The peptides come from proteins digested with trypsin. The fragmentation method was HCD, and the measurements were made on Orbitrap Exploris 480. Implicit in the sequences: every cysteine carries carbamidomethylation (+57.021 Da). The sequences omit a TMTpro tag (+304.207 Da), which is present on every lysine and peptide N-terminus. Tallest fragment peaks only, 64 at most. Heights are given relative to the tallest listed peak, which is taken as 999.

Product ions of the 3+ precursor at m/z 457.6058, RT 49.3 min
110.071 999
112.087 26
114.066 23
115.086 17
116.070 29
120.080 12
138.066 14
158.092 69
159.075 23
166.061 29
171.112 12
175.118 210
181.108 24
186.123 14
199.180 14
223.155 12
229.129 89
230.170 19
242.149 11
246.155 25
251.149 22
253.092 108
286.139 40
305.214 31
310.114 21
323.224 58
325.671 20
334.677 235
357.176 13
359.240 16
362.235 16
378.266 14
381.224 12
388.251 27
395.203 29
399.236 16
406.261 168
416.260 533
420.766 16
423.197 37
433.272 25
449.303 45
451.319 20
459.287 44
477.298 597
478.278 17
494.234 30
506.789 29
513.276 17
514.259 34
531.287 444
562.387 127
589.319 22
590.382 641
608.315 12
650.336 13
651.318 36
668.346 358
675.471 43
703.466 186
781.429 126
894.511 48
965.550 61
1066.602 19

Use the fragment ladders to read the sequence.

At charge 3+, a precursor m/z of 457.6058 gives a neutral mass of 1369.796 Da.

y series, read from the C-terminus, starting from water plus a proton (19.018):
y1 175.118: +156.100 = R
y2 246.155: +71.037 = A
y3 359.240: +113.085 = L/I
y4 416.260: +57.020 = G
y5 531.287: +115.027 = D
y6 668.346: +137.059 = H
y7 781.429: +113.083 = L/I
y8 894.511: +113.082 = L/I
y9 965.550: +71.039 = A
From the final y ion to the whole peptide (MH+): 405.25 = T with the terminal +304.21

b series, N-terminal end first, starting from the mass of a proton (1.007):
b1 406.261: +405.254 = T with the terminal +304.21
b2 477.298: +71.037 = A
b3 590.382: +113.084 = L/I
b4 703.466: +113.084 = L/I

Sequence matched: TALIHDGLAR (theoretical mass 1369.800 Da). The masses do not tell L from I, so that choice is not read from the ladders.

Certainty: high, 99%
Peak labels:
  110.071 immonium H
  112.087 immonium R-NH3
  158.092 y1-NH3
  171.112 int(GL)
  175.118 y1
  223.155 int(IH-CO)
  229.129 y2-NH3
  242.149 int(GLA)
  246.155 y2
  251.149 int(IH)
  253.092 int(HD)
  286.139 int(DGL)
  305.214 whole tag
  310.114 int(HDG)
  325.671 y6-H2O++
  334.677 y6++
  357.176 int(DGLA)
  359.240 y3
  378.266 a1
  399.236 y4-NH3
  406.261 b1
  416.260 y4
  420.766 b5++
  423.197 int(IHDG)
  449.303 a2
  459.287 b2-H2O
  477.298 b2
  478.278 b6++
  506.789 b7++
  513.276 y5-H2O
  514.259 y5-NH3
  531.287 y5
  562.387 a3
  590.382 b3
  650.336 y6-H2O
  651.318 y6-NH3
  668.346 y6
  675.471 a4
  703.466 b4
  781.429 y7
  894.511 y8
  965.550 y9